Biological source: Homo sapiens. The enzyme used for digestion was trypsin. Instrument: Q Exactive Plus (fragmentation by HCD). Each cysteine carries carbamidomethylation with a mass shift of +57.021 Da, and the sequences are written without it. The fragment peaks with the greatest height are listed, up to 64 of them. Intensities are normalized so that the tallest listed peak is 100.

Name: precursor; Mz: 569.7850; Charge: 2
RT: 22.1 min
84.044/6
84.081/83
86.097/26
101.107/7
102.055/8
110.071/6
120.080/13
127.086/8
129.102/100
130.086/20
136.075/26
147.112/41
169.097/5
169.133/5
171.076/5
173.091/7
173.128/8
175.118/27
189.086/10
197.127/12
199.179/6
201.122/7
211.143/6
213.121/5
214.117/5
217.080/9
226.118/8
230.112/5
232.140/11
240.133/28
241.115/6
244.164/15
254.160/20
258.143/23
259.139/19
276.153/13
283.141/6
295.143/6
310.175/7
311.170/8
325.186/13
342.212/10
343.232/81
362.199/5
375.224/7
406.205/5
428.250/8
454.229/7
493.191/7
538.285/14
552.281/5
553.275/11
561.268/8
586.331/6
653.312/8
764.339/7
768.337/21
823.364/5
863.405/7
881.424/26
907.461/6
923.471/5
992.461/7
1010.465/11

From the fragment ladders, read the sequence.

Precursor m/z = 569.7850, charge = 2+, neutral mass = 1137.555 Da.

y series (read from the C-terminus; start 19.018, water plus a proton):
y1 147.112: +128.094 = K
y2 276.153: +129.041 = E
y3 375.224: +99.071 = V
y4 538.285: +163.061 = Y
y5 653.312: +115.027 = D
y6 768.337: +115.025 = tentatively D
y7 881.424: +113.087 = L/I
y8 1010.465: +129.041 = tentatively E
The whole peptide (MH+) lies 128.10 above the last y ion, matching K

In the b series, reading runs from the N-terminus and begins at a proton (1.007):
b2 258.143: +257.136 = perhaps A + W, or E + K, or R + T (order unknown)
b? 764.339: +506.196 = a gap that this step does not resolve
b? 863.405: +99.066 = V
b? 992.461: +129.056 = E
Final b -> MH+ less water: 128.09 = K

Reading, N- to C-terminus: K<gap 129.041>L<gap 115.025>DYVEK (unresolved stretches are given as masses). L is written for L/I.

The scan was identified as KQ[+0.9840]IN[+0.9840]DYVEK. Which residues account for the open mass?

129.041: Q[+0.9840], 129.043 by calculation
115.025: N[+0.9840], 115.027 by calculation
Total: 1137.555 Da calculated, 1137.555 Da from the precursor.

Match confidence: 99%
Fragment assignments: 84.044 = imm E-H2O, 84.081 = imm K-NH3, 86.097 = imm L/I, 101.107 = a1, 102.055 = imm E, 129.102 = y1-H2O, 130.086 = y1-NH3, 136.075 = imm Y, 147.112 = y1, 240.133 = b2-H2O, 241.115 = b2-NH3, 258.143 = b2, 276.153 = y2, 343.232 = a3, 375.224 = y3, 493.191 = N[+0.9840]DYV internal, 538.285 = y4, 561.268 = prec-NH3++, 653.312 = y5, 764.339 = b6, 768.337 = y6, 863.405 = b7, 881.424 = y7, 992.461 = b8, 1010.465 = y8